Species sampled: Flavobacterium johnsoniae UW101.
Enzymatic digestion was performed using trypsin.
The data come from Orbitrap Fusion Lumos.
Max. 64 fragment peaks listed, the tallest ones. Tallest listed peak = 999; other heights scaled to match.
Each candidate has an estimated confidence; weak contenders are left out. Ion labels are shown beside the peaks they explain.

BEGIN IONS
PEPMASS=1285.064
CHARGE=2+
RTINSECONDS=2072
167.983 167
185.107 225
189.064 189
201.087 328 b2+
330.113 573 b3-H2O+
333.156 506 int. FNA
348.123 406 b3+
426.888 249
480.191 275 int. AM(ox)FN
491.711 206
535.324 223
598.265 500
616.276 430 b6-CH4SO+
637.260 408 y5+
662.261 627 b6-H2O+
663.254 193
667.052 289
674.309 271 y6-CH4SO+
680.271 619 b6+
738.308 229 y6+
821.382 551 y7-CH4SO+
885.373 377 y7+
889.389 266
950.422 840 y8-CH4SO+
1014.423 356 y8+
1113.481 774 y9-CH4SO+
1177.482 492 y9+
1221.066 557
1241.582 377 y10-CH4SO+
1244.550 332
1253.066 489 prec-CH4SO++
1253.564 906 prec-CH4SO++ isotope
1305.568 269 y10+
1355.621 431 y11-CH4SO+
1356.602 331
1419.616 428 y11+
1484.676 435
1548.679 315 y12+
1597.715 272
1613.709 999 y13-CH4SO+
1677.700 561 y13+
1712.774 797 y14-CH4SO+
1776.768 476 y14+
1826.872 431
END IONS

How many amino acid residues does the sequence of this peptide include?
Length: 21 residues.

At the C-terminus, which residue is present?
Arginine, i.e. R.

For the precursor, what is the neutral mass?
A neutral mass of 2568.113 Da follows from (m/z − 1.00728) × 2.

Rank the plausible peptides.
EAM(ox)FNAIVEENKYEFTGEM(ox)ER
Reliability: 0.99
Next best: none close

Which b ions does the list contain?
b2, b3 and b6.